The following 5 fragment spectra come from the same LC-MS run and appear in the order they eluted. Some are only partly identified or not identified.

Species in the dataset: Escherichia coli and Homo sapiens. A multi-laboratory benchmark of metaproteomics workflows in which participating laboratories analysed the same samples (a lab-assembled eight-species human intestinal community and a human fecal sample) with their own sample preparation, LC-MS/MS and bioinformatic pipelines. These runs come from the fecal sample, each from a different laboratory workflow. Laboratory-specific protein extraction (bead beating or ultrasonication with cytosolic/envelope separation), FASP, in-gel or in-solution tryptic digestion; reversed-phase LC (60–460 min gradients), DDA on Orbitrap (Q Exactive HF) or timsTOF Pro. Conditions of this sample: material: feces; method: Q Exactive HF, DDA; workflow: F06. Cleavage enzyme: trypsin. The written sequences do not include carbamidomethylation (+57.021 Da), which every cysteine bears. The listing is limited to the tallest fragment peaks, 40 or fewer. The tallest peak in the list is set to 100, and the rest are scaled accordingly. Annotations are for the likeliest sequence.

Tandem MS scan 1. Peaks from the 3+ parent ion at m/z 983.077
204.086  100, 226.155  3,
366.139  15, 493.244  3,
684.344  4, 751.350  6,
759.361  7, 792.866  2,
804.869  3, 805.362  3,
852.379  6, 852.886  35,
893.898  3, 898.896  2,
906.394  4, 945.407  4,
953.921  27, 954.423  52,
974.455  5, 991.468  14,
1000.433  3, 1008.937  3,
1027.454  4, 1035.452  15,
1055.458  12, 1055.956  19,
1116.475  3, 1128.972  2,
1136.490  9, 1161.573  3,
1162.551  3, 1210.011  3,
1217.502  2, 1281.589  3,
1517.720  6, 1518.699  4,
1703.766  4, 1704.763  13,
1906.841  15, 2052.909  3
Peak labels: none
Top candidate: no peptide assigned

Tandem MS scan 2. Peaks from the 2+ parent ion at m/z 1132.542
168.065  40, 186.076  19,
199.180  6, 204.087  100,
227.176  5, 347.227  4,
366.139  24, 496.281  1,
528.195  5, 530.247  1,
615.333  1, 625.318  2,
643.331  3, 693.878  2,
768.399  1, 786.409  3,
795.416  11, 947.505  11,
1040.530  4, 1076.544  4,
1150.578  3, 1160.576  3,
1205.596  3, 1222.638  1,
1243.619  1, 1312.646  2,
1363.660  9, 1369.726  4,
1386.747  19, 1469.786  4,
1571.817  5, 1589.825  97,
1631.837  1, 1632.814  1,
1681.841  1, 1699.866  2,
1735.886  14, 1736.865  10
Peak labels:
HexNAc-2H2O oxonium	168.065
HexNAc-H2O oxonium	186.076
a2	199.180
HexNAc oxonium	204.087
b2	227.176
y3	347.227
HexHexNAc oxonium	366.139
b5-H2O	496.281
Hex2HexNAc oxonium	528.195
a6	615.333
b6-H2O	625.318
b6	643.331
Y0²⁺	693.878
Y1²⁺	795.416
b10	1040.530
y11	1160.576
b12-H2O	1222.638
Y0	1386.747
Y1	1589.825
Y1+Fuc	1735.886
Top candidate: ILGTEEPSN[+876.3223]VTVK selected as M+1
Est. probability: 90%
Modifications: an N-glycan of composition HexNAc2Hex2Fuc1 on N9
Residues whose order the peaks leave open: G3-E6, P7-V10, T11-K13

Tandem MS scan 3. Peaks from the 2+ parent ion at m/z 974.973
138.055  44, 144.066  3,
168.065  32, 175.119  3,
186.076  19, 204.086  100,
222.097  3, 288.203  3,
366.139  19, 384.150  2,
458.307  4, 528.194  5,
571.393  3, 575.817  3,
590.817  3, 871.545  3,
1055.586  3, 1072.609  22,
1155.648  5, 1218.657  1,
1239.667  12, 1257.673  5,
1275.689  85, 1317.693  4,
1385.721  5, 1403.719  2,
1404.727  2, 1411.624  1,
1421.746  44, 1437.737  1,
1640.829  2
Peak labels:
HexNAc fragment oxonium	138.055
HexNAc fragment oxonium	144.066
HexNAc-2H2O oxonium	168.065
y1	175.119
HexNAc-H2O oxonium	186.076
HexNAc oxonium	204.086
y2	288.203
HexHexNAc oxonium	366.139
y4	458.307
Hex2HexNAc oxonium	528.194
y5	571.393
y8	871.545
Y0	1072.609
Y1	1275.689
Y1+Fuc	1421.746
Y3	1640.829
Top candidate: N[+876.3223]SSNVLGIIR
Est. probability: 90%
Modifications: an N-glycan of composition HexNAc2Hex2Fuc1 on N1
Residues whose order the peaks leave open: N1-S2, S3-V5, G7-I8

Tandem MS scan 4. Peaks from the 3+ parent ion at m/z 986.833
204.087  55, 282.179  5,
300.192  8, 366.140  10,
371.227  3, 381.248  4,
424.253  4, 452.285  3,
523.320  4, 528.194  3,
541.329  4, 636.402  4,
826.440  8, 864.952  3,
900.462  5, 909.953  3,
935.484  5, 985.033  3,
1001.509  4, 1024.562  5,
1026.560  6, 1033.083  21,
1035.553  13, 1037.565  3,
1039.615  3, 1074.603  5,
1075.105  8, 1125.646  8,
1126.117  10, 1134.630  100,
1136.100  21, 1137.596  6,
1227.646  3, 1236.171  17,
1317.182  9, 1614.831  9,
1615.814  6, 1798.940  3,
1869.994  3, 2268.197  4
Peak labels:
HexNAc oxonium	204.087
b3-H2O	282.179
b3	300.192
HexHexNAc oxonium	366.140
internal-VTVA	371.227
b4-H2O	381.248
b5-H2O	452.285
b6-H2O	523.320
Hex2HexNAc oxonium	528.194
b6	541.329
b7-H2O	636.402
y7	826.440
y9	1026.560
Y0²⁺	1033.083
b11	1039.615
Y1²⁺	1134.630
Y2²⁺	1236.171
Y3²⁺	1317.182
Top candidate: VVTVAALGTN[+892.3172]ISIHKDEIGK selected as M+1
Est. probability: 90%
Modifications: an N-glycan of composition HexNAc2Hex3 on N10
Residues whose order the peaks leave open: V1-T3, V4-A6, L7-I11, S12-I13, H14-K20

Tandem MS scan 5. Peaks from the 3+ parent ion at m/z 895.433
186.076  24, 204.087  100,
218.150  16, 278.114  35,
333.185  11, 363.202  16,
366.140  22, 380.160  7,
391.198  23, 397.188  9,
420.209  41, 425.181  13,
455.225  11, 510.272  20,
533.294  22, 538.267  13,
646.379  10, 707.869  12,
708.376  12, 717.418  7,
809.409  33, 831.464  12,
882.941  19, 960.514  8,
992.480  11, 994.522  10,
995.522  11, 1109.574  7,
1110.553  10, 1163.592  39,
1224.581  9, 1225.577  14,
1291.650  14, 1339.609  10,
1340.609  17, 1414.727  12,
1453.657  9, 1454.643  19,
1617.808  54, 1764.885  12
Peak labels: none
Top candidate: unidentified